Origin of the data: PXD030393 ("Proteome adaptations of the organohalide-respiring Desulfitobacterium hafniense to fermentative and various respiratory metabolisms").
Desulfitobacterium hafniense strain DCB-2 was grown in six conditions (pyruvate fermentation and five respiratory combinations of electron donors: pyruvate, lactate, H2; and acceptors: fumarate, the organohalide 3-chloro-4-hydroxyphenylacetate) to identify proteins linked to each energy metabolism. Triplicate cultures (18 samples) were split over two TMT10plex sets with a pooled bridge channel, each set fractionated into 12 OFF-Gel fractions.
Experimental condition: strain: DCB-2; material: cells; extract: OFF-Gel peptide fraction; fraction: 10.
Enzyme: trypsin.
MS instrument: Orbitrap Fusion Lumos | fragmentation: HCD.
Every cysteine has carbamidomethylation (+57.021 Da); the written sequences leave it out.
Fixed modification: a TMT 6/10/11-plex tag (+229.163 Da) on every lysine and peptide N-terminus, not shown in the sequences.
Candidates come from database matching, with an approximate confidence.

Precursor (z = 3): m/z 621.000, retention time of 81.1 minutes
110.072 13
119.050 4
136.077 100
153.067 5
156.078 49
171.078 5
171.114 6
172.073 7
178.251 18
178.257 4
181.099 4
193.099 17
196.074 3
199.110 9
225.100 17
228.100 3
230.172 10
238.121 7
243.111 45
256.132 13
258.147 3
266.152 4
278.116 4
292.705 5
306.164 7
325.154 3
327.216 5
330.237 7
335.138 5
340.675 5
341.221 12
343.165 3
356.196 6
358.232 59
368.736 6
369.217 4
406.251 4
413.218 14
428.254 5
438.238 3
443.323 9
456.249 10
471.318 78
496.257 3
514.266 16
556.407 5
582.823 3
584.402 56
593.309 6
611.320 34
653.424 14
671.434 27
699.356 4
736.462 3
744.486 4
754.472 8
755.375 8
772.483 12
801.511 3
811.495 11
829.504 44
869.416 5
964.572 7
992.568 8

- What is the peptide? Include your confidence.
  1. QILSTGYNGSPTGLSH: 99%

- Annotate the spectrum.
  136.077 is Y immonium; 471.318 is b(2); 358.232 is b(1); 584.402 is b(3); 156.078 is y(1); 243.111 is y(2); 829.504 is b(6); 611.320 is y(6); 671.434 is b(4); 225.100 is y(2)-H2O; 514.266 is y(5); 413.218 is y(4); 653.424 is b(4)-H2O; 110.072 is H immonium; 256.132 is int PTG; 772.483 is b(5); 811.495 is b(6)-H2O; 456.249 is int PTGLS; 230.172 is whole tag; 199.110 is int PT; 443.323 is a(2); 754.472 is b(5)-H2O; 992.568 is b(7); 755.375 is y(8); 238.121 is int PTG-H2O; 964.572 is a(7); 306.164 is y(6)(2+); 330.237 is a(1); 172.073 is int NG; 171.114 is int GL; 593.309 is y(6)-H2O; 356.196 is y(3); 556.407 is a(3); 335.138 is int GYN; 869.416 is y(9); 340.675 is y(7)-H2O(2+); 278.116 is int YN; 369.217 is int PTGL; 744.486 is a(5); 181.099 is int PT-H2O; 343.165 is int GSPT; 496.257 is y(5)-H2O; 258.147 is int GLS; 801.511 is a(6)

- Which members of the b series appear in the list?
  b1, b2, b3, b4, b5, b6 and b7.